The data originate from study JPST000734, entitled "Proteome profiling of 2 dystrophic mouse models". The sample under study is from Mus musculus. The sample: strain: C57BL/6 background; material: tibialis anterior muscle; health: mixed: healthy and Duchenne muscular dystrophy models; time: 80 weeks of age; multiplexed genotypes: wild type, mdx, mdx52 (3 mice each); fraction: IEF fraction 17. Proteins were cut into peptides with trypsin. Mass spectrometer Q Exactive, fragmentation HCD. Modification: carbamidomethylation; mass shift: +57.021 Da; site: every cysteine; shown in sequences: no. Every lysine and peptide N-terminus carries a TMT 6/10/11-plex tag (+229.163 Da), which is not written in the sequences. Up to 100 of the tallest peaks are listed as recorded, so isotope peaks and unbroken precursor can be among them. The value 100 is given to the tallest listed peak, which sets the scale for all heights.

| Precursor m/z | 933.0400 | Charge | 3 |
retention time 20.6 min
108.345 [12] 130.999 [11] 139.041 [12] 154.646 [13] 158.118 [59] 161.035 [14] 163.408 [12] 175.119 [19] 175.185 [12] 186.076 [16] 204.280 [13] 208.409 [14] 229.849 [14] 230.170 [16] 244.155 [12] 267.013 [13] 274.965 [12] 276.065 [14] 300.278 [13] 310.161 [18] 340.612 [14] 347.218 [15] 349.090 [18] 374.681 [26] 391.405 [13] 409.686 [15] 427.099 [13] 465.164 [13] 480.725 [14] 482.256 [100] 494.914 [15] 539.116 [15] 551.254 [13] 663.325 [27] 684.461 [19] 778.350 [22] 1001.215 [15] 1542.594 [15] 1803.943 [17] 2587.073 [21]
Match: HDHEM[+15.9949]EDCDTEM[+15.9949]EVDCSQLR
Posterior probability: 0.90
Modifications: oxidation on M5 and oxidation on M12; Formula: C105[13C]4H170N31[15N]O46S4; Share of listed intensity explained: 31%; Backbone bonds with an ion: 6 of 19; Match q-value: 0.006; Protein match: Ran-binding protein 9 (Ranbp9, P69566); Protein positions: 511-530; Organism: Mus musculus; Residues the ladder does not order: H1-D2, M5-V14, C16-L19
Fragment ions: 175.119 -> y1, 230.170 -> intact tag, 310.161 -> b3 2+, 374.681 -> b4 2+, 482.256 -> b2, 663.325 -> y5, 778.350 -> y6